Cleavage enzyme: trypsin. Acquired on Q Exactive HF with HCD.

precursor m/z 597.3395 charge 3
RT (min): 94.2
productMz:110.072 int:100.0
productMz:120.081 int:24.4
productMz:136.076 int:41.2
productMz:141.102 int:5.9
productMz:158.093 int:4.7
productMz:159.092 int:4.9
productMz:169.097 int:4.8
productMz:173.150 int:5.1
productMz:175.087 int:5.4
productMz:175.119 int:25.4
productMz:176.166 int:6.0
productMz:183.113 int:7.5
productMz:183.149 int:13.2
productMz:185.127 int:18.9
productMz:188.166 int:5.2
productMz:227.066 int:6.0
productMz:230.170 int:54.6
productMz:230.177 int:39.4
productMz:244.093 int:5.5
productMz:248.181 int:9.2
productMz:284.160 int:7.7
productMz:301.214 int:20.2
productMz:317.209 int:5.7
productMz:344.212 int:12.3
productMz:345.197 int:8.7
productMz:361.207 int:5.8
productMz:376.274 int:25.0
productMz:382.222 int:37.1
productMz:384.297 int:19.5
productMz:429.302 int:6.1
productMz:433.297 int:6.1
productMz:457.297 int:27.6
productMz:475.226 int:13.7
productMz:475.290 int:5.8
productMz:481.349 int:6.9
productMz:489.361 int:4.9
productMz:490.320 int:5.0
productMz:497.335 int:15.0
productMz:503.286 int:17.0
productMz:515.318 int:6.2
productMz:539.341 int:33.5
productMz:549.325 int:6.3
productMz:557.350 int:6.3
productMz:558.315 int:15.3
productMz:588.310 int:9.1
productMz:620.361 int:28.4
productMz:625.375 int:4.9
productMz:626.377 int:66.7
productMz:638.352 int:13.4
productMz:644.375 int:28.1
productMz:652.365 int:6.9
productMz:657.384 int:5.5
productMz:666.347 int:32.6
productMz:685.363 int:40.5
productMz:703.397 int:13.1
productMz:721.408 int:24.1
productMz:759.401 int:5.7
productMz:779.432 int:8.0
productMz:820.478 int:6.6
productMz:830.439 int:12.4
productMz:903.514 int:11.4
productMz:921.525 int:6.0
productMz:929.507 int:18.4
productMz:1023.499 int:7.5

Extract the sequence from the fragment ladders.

Neutral mass 1788.997 Da (precursor m/z 597.3395, 3+).

For the y series, read from the C-terminus and start from water plus a proton (19.018):
y1 175.119: +156.101 = R
y? 475.226: +300.107 = a mass that would fit H + Y, or N + W
y? 588.310: +113.084 = L/I
y? 685.363: +97.053 = P
MH+ minus the last y ion: 1104.64 = a gap, not read here

The b series is read from the N-terminus and starts from a proton (1.007):
b1 344.212: +343.205 = N with the terminal +229.16
b2 457.297: +113.085 = L/I
b3 620.361: +163.064 = Y
b4 721.408: +101.047 = T
b5 820.478: +99.070 = V
b6 921.525: +101.047 = T

Across the two ladders, b 921.525 to the complement of y 685.363: 184.12 = a mass that would fit A + L/I

Putting the steps together: [TMT6plex]-NLYTVT[gap 184.12]PL[gap 300.107]R. This is not a full sequence. Mass does not tell L from I, so L stands for either.

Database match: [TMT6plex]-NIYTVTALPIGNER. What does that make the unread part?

AL accounts for the 184.12 gap (calc. 184.121).
GNE accounts for the 300.107 gap (calc. 300.107).
Its calculated mass is 1788.994 Da, and the precursor gives 1788.997.

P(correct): 99%
Annotation: tag ion 230.170, immonium Y 136.076, y6 685.363, b3 620.361, b2 457.297, y1 175.119, b4 721.408, y4 475.226, b4-H2O 703.397, b1 344.212, b6-H2O 903.514, y5 588.310, b5 820.478, a2 429.302, b6 921.525, y1-NH3 158.093